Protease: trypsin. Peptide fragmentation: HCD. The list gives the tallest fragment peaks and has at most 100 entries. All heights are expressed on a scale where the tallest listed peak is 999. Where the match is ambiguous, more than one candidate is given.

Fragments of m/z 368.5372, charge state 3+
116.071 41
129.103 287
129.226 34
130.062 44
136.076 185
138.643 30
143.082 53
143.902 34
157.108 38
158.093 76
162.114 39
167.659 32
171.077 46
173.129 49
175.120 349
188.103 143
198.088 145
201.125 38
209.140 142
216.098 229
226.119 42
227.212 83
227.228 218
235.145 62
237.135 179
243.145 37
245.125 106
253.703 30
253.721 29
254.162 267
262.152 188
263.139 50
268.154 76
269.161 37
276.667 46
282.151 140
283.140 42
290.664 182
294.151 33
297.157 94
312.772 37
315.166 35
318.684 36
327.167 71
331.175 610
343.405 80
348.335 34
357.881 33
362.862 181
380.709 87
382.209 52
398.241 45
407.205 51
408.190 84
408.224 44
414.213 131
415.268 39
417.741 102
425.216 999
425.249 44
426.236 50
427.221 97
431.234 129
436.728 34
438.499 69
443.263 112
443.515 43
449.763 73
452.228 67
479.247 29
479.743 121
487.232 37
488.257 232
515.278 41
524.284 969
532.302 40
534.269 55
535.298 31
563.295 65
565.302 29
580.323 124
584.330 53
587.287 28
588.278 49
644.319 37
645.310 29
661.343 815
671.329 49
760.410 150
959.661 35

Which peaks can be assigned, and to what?
y1 175.120
y2 262.152
y3 425.216
y4 524.284
y5 661.343
y5^2+ 331.175
y6 760.410
y6^2+ 380.709
y7^2+ 431.234
y8^2+ 488.257
b2 243.145
b4 443.263
b5 580.323
b5^2+ 290.664
y1-H2O 157.108
y1-NH3 158.093
y2-NH3 245.125
y3-H2O 407.205
y3-NH3 408.190
y5-NH3 644.319
y8-H2O^2+ 479.247
y8-NH3^2+ 479.743
b2-NH3 226.119
b3-NH3 327.167
b4-H2O 425.249
b4-NH3 426.236
b5-NH3 563.295
b5-NH3^2+ 282.151
a4 415.268
parent-NH3^3+ 362.862
int(TV-CO) 173.129
int(NT-CO) 188.103
int(NT-H2O) 198.088
int(TV) 201.125
int(VH-CO) 209.140
int(NT) 216.098
int(VY-CO) 235.145
int(VH) 237.135
int(VY) 263.139
int(NTV-H2O) 297.157
int(NTV) 315.166
int(NTVH) 452.228
int(HVYS) 487.232
Imm-Y 136.076

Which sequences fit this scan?
KNTVHVYSR (0.99)